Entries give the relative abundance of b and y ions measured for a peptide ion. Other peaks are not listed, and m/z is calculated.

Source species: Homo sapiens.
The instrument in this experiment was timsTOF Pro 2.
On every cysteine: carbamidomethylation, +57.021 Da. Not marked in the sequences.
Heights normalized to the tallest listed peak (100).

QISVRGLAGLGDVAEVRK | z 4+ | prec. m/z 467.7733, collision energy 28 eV
531.325/100.0 "y4"
641.373/69.9 "b6"
493.785/68.5 "y9^2"
402.282/65.8 "y3"
584.352/58.2 "b5"
873.479/56.2 "y8"
602.362/55.5 "y5"
816.457/54.1 "y7"
701.430/41.8 "y6"
754.457/37.7 "b7"
825.494/35.6 "b8"
303.214/34.3 "y2"
986.563/32.9 "y9"

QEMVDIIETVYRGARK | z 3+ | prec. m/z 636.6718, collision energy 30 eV
596.844/100.0 "y10^2"
760.433/76.7 "y13^2"
710.899/74.4 "y12^2"
475.780/61.6 "y8^2"
881.451/55.3 "b15^2"
890.475/54.8 "y15^2"
540.301/54.3 "y9^2"
825.953/52.1 "y14^2"
389.149/50.7 "b3"
258.108/49.3 "b2"
716.328/45.7 "b6"
653.385/41.1 "y11^2"
829.412/34.7 "b7"

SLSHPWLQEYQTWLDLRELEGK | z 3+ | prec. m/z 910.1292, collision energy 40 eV
954.479/100.0 "y15^2"
425.214/93.2 "b4"
204.134/86.5 "y2"
422.748/85.7 "y7^2"
1263.127/79.0 "b20^2"
621.301/72.9 "b10^2"
821.430/71.4 "b7"
999.491/65.4 "b16^2"
1011.021/59.4 "y16^2"
1072.600/58.6 "y9"
1152.587/57.1 "y18^2"
825.928/54.2 "y13^2"
949.489/54.2 "b8"
1198.605/52.6 "b19^2"
1142.063/39.8 "b18^2"

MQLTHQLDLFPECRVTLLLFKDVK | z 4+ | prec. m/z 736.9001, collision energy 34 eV
859.487/100.0 "y14^2"
967.467/39.4 "b8"
933.021/27.8 "y15^2"
636.372/26.8 "y5"
1047.077/25.6 "y17^2"
260.106/23.5 "b2"
484.237/23.1 "b8^2"
934.961/22.9 "b15^2"
431.773/22.3 "y7^2"
540.779/22.3 "b9^2"
370.181/21.2 "b6^2"
810.961/20.4 "y13^2"
614.313/19.2 "b10^2"
985.485/19.2 "b16^2"
474.238/18.6 "b4"
989.563/18.4 "y16^2"
489.303/18.2 "y4"
1098.569/18.2 "b18^2"
746.439/17.3 "y12^2"
1042.027/17.3 "b17^2"
1080.551/17.1 "b9"
749.456/16.9 "y6"
1155.111/16.7 "b19^2"
1227.619/16.7 "b10"
373.190/13.6 "b3"
611.297/13.4 "b5"
862.540/12.4 "y7"
1076.671/10.5 "y9"
852.440/9.1 "b7"
1103.619/8.5 "y18^2"
1228.645/8.5 "b20^2"
739.356/7.6 "b6"
975.624/5.6 "y8"
488.315/4.9 "y8^2"